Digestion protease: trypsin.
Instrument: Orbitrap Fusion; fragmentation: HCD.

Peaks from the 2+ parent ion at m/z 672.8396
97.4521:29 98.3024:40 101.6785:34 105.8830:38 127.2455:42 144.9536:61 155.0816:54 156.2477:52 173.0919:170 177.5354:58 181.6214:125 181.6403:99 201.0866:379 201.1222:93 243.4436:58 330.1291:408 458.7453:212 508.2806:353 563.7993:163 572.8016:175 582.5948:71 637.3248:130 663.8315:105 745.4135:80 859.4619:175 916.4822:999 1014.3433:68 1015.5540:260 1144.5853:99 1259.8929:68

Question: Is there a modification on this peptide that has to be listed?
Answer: Nope.

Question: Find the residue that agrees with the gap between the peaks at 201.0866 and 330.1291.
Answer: The residue mass of glutamate (E) is 129.0426, which matches the gap of 129.0425.

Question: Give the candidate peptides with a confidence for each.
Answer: AEEVGGGDKEVVR
Confidence in the match: 0.99

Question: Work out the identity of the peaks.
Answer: 745.41 is y6, 859.46 is y8, 916.48 is y9, 458.75 is y9^2, 1015.55 is y10, 508.28 is y10^2, 1144.59 is y11, 572.80 is y11^2, 637.32 is y12^2, 201.09 is b2, 330.13 is b3, 563.80 is y11-18^2, 173.09 is a2, 663.83 is precursor-18^2

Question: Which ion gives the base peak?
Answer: That peak, m/z 916.4822, is y9: the last 9 residues (GGGDKEVVR), charge 1+.